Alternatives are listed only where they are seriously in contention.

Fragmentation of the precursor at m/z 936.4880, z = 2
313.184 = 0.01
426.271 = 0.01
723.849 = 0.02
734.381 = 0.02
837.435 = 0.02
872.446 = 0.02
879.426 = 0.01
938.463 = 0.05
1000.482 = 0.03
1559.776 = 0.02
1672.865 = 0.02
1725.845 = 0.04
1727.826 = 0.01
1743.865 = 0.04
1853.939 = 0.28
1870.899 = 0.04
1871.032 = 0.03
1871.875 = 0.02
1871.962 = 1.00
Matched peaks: 734.38 y6 | 1000.48 y8 +HE | 723.85 y12++ | 1559.78 y13 +L | 1672.87 y14 +L | 872.45 y15++ +A | 313.18 b3 +QAL | 426.27 b4 +L | 1725.85 b15 | 1871.96 precursor
Candidate: QALLGEFLHESENTRK
Confidence: 0.90
Mods: none
Chemical formula: C81H130N24O27
Error: +4.1 ppm
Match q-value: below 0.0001
Precursor neutral mass: 1870.961 Da
Order not fixed by the main ion series: G5-L8, H9-E10, S11-R15

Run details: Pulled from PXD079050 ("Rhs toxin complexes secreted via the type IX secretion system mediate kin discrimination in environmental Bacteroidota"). Derived from Chryseobacterium nematophagum. Sample conditions: material: culture supernatant (secreted proteins); genotype: wild type; time: overnight culture; extract: TCA precipitation. Enzyme: trypsin. MS used: timsTOF HT.